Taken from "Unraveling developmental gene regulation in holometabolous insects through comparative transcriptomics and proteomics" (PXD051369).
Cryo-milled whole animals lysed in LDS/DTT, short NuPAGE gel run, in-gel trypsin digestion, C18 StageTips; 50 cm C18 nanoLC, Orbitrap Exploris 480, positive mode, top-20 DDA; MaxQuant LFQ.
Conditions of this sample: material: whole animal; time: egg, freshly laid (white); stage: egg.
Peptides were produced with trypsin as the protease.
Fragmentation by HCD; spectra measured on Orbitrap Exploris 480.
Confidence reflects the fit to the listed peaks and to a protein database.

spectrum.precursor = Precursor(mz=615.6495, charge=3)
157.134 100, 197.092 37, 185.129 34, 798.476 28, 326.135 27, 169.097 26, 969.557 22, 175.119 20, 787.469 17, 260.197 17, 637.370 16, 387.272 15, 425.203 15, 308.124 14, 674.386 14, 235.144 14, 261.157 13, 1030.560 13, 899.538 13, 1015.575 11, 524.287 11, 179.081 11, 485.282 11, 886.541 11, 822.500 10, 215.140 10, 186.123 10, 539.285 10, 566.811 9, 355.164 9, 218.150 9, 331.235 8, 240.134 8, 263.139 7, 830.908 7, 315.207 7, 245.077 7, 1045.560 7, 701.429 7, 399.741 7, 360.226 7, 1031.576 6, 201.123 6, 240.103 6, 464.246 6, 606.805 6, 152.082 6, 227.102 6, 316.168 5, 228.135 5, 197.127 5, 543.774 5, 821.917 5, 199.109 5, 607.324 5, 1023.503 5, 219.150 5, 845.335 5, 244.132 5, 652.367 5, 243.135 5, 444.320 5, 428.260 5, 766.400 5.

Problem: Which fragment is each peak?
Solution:
a2	157.134
b2	185.129
y7	798.476
y2	260.197
y9	1030.560
internal-PEQLA	539.285
internal-PEQ	355.164
y3	331.235
y14(2+)	830.908
y6	701.429
y7(2+)	399.741
y14-H2O(2+)	821.917
internal-PEQLAI	652.367
y4	444.320

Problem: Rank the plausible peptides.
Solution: ALEDEEKMTPEQLAIK, confident